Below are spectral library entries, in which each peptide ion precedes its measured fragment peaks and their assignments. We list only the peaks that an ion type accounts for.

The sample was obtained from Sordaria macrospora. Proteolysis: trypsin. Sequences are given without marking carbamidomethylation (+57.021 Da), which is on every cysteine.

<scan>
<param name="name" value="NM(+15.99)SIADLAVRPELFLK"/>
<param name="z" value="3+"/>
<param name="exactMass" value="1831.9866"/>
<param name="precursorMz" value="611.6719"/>
<MZ>129.102 130.087 147.113 198.087 245.058 260.196 262.085 331.106 349.117 407.264 520.352 686.399 742.946 778.386 786.455 902.534 1072.640 1185.730</MZ>
<intensity>56 41 69 14 14 28 67 9 9 8 8 53 10 100 12 16 18 40</intensity>
<label>"y1-H2O" "y1-NH3" "y1" "b2-CH4SO" "b2-NH3" "y2" "b2" "b3-H2O" "b3" "y3" "y4" "y12 2+" "y13 2+" "b14-H2O 2+" "y14 2+" "y7" "y9" "y10"</label>
</scan>
Estimated confidence: very strong